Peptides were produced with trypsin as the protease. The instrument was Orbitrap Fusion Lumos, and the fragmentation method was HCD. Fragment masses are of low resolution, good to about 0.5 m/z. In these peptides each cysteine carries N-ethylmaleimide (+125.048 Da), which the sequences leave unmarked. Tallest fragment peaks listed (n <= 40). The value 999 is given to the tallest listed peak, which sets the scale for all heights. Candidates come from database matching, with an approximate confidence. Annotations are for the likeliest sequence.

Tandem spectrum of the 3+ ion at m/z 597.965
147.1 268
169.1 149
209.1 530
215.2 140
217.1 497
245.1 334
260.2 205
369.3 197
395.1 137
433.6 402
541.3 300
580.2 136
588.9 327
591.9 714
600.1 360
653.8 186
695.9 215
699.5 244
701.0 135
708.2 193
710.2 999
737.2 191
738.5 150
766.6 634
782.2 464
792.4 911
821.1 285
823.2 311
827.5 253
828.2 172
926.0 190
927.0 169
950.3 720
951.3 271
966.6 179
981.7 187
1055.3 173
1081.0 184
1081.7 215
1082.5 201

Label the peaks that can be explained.
y1 +K 147.1
y2 +L 260.2
y7^2 369.3
y8^2 +E 433.6
y12^2 699.5
y13^2 +W 792.4
y14^2 +A 828.2
b2 +HA 209.1
b3 +W 395.1
b8 1055.3
b11^2 +HGG 653.8
b12^2 +I 710.2
b13^2 +I 766.6
b14^2 +L 823.2
prec-H2O^3 591.9

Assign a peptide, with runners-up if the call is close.
HAWDWTEEHGGIILK
Estimated confidence: 99%
Competing matches: none

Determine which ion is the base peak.
The annotation at m/z 710.2 is b12^2, which stands for the first 12 residues (HAWDWTEEHGGI), charge 2+.